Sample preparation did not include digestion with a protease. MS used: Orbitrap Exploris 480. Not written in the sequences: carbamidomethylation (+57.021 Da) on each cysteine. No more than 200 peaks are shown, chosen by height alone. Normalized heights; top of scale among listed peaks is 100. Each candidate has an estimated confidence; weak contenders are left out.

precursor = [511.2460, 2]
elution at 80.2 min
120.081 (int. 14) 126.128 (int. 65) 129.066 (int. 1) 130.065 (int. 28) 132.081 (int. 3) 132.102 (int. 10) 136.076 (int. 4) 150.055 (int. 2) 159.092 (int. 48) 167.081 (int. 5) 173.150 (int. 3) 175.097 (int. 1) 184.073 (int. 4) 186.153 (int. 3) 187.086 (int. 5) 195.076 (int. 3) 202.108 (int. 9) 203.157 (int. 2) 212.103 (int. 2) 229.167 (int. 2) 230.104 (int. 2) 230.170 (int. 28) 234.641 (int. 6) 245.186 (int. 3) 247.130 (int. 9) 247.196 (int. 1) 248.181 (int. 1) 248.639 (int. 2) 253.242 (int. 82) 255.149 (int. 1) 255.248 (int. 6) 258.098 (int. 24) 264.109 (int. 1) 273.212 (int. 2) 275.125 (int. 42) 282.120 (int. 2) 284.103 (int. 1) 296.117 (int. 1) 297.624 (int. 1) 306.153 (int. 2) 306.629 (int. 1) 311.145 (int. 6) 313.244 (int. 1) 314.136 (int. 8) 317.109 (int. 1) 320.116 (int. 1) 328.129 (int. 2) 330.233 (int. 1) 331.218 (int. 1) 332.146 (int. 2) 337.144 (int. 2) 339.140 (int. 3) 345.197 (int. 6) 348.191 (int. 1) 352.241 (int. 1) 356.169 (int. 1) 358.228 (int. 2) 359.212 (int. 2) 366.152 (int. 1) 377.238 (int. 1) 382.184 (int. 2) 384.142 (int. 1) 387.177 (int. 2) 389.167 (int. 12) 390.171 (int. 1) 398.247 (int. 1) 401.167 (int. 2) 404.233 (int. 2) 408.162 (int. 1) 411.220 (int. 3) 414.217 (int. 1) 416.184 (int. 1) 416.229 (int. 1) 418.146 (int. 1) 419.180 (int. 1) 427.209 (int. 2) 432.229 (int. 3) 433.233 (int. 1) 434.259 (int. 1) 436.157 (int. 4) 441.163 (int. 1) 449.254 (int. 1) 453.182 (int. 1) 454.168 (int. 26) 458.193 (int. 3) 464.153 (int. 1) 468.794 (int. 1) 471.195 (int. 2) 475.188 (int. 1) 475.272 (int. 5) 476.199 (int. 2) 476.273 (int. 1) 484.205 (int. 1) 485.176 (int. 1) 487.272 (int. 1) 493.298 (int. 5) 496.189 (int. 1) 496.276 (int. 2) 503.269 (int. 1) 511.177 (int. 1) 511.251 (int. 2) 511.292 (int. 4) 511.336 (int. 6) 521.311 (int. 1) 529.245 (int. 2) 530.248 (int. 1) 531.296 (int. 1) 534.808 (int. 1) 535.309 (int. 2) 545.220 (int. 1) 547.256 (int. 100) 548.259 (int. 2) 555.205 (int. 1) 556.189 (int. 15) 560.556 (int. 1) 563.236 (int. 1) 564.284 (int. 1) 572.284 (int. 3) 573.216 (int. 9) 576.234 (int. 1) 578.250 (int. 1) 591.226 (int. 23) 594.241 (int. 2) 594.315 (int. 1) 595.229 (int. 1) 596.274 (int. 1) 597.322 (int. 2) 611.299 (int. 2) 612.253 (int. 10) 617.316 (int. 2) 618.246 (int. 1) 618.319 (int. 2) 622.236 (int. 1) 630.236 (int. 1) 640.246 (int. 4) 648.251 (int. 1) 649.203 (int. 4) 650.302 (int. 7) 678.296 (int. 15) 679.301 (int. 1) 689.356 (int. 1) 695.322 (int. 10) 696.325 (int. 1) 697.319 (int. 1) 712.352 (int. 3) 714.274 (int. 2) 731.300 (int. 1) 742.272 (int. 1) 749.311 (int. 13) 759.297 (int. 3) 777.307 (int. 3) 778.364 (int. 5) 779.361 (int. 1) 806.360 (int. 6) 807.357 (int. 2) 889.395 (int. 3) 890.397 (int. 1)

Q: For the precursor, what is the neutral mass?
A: Subtract 1.00728 from the m/z and multiply the result by 2: 1020.477 Da.

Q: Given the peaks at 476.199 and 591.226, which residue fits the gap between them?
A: Gap of 115.027 observed, consistent with residue mass 115.027 for aspartate (D).

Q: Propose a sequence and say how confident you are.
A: HHGSGDWLL
Confidence: 99%

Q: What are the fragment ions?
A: 132.10 y1; 159.09 W immonium; 245.19 y2; 247.13 a2; 264.11 internal HGS-H2O; 275.13 b2; 282.12 internal HGS; 296.12 b6++; 314.14 b3-H2O; 317.11 internal GSGD; 332.15 b3; 339.14 internal HGSG; 401.17 b4-H2O; 419.18 b4; 458.19 b5-H2O; 476.20 b5; 563.24 a6; 573.22 b6-H2O; 591.23 b6; 749.31 a7; 759.30 b7-H2O; 777.31 b7

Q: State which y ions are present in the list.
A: y1 and y2.